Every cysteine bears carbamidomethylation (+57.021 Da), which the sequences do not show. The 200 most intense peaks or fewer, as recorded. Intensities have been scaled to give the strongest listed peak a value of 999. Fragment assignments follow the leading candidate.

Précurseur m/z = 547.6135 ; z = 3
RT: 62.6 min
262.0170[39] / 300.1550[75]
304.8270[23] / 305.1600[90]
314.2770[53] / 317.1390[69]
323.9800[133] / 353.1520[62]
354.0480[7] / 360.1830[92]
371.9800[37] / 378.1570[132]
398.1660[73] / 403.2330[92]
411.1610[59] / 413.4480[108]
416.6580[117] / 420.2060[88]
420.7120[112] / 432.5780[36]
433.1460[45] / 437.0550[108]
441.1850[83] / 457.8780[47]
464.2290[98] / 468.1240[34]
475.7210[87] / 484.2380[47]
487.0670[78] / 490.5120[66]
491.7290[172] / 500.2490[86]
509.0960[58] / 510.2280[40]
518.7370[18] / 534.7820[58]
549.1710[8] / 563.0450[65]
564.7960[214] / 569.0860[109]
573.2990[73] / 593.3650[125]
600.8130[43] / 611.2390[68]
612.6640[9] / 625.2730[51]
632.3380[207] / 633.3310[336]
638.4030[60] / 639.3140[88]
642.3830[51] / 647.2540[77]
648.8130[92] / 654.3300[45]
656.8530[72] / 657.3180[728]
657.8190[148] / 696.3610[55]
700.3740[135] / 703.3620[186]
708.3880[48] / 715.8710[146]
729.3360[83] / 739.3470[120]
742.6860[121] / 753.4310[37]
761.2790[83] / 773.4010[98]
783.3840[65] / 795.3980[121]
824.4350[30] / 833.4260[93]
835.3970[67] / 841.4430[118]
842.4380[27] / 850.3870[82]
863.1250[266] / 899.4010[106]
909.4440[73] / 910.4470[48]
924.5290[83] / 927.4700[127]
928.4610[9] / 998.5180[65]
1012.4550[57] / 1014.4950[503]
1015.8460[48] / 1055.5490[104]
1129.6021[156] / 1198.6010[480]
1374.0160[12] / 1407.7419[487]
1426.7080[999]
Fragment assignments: 403.2330 -> y(3) +LRD | 632.3380 -> y(6) +GAT | 703.3620 -> y(7) +A | 420.7120 -> y(8)^2+ +H | 927.4700 -> y(9) +S | 464.2290 -> y(9)^2+ | 1014.4950 -> y(10) +S | 1198.6010 -> y(12) +AL | 657.3180 -> y(13)^2+ +D | 1426.7080 -> y(14) +L | 909.4440 -> y(9)-18 | 648.8130 -> y(13)-17^2+ | 696.3610 -> b(7)-18 | 783.3840 -> b(8)-18 | 353.1520 -> int SHAG | 657.8190 -> y(13)^2+ M+1 | 910.4470 -> y(9)-18 M+1
Sequence: DVLDALSSHAGATLRD
Conf.: confident, 99%
Chemical formula: C68H113N21O26
Error: +1.3 ppm
Explained intensity: 38%
Backbone bonds with an ion: 9 of 15
Observed mass: 1639.819 Da

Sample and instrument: The proteins had been digested by trypsin. Instrument: timsTOF Pro.